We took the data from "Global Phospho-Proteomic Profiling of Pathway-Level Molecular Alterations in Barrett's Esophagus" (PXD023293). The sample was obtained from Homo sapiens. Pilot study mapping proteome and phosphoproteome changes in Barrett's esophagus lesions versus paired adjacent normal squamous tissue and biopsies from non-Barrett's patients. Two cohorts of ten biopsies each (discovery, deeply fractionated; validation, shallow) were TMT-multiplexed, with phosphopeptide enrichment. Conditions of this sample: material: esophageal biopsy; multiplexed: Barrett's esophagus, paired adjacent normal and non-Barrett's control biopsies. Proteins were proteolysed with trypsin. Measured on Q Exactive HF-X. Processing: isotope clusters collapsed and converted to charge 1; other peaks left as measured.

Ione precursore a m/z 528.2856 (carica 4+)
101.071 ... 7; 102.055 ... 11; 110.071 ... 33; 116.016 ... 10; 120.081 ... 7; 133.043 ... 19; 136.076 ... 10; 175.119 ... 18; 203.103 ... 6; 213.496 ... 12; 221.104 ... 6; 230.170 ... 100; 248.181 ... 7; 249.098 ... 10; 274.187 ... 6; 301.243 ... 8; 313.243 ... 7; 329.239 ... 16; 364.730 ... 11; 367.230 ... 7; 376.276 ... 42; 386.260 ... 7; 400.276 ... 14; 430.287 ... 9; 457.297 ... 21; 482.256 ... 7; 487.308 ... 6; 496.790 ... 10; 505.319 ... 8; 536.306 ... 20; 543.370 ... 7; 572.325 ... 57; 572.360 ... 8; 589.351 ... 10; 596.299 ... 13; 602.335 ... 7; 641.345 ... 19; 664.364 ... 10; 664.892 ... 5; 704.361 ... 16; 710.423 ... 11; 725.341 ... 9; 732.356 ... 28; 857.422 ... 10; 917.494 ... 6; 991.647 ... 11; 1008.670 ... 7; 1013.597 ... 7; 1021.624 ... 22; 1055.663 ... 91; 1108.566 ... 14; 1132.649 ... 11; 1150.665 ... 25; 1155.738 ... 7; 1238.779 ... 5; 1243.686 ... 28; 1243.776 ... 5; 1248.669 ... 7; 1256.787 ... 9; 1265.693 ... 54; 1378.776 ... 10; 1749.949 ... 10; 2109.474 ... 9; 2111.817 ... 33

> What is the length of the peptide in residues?
It has 12 residues.

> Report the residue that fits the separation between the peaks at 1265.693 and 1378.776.
Peak-to-peak difference 113.083; matches leucine or isoleucine (L/I), residue mass 113.084.

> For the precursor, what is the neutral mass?
The calculation (m/z − 1.00728) × 4 returns 2109.113 Da.

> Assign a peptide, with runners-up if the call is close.
[TMT6plex]-VAGDC[Carbamidomethyl]LDEK[TMT6plex]QC[Carbamidomethyl]K[TMT6plex]
Est. probability: 99%
Alternatives: n/a

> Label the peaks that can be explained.
y1: 376.276
y2: 536.306
y3: 664.364
y4: 1021.624
y5: 1150.665
y6: 1265.693
y7: 1378.776
b1: 329.239
b2: 400.276
b3: 457.297
b4: 572.325
b5: 732.356
y5-H2O: 1132.649
y6-NH3: 1248.669
a1: 301.243
a5: 704.361
int DEK[TMT6plex]: 602.335
imm(Q): 101.071
imm(E): 102.055
imm(C(cam)): 133.043
whole tag: 230.170